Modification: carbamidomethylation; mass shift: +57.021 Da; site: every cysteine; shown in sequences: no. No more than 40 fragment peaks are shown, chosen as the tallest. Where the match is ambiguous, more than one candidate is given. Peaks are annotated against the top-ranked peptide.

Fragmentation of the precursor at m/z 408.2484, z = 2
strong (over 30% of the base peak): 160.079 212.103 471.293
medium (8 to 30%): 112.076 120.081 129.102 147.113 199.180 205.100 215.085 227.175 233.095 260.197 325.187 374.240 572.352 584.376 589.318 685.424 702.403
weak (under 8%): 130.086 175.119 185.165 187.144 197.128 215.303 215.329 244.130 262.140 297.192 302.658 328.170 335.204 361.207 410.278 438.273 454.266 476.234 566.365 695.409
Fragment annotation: [(147.113, "y1"), (262.140, "y2"), (361.207, "y3"), (476.234, "y4"), (589.318, "y5"), (702.403, "y6"), (227.175, "b2"), (129.102, "y1-H2O"), (130.086, "y1-NH3"), (244.130, "y2-H2O"), (199.180, "a2")]
Ranking:
1. ILIDVS[+27.9949]K, fairly high
Modifications: formylation on S6 | Share of listed intensity explained: 21% | Bond coverage: 6 of 6 | Neutral mass: 814.482 Da | Order taken from the database: none

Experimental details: The analysed material came from Brachypodium distachyon. Recorded for this sample: material: leaf; health: healthy; extract: co-immunoprecipitation eluate, in-gel trypsin digest. Enzyme: trypsin. Run on Q Exactive HF, fragmented with HCD.